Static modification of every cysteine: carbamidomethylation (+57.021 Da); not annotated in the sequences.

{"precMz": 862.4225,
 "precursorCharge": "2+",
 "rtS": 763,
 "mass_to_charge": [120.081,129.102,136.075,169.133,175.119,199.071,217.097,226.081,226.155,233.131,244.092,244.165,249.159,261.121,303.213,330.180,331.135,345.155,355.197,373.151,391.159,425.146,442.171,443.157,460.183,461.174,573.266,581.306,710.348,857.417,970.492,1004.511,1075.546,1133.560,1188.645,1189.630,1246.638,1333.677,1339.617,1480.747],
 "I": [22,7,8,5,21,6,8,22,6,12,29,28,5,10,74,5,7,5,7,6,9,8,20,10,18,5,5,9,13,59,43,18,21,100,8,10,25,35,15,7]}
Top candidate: ENFSIYIFEYDKR
Assignment confidence: 0.99
Mods: none
Formula: C81H114N18O24
Mass error: +3.0 ppm
Intensity explained: 70%
Bonds covered: 10 of 12
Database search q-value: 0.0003
Order not fixed by the main ion series: E1-N2, Y10-D11
Explained peaks:
- 1133.56: y8
- 303.21: y2
- 857.42: y6
- 970.49: y7
- 1333.68: y10
- 244.09: b2
- 1246.64: y9
- 120.08: F immonium
- 226.08: b2-H2O
- 175.12: y1
- 460.18: b4-H2O
- 710.35: y5
- 581.31: y4
- 391.16: b3
- 136.08: Y immonium
- 1480.75: y11
- 373.15: b3-H2O
- 573.27: b5-H2O
- 461.17: b4-NH3

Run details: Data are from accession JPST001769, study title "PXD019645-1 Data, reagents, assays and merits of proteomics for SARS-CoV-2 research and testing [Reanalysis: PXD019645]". Enzyme: trypsin. Instrument used: Orbitrap Fusion Lumos.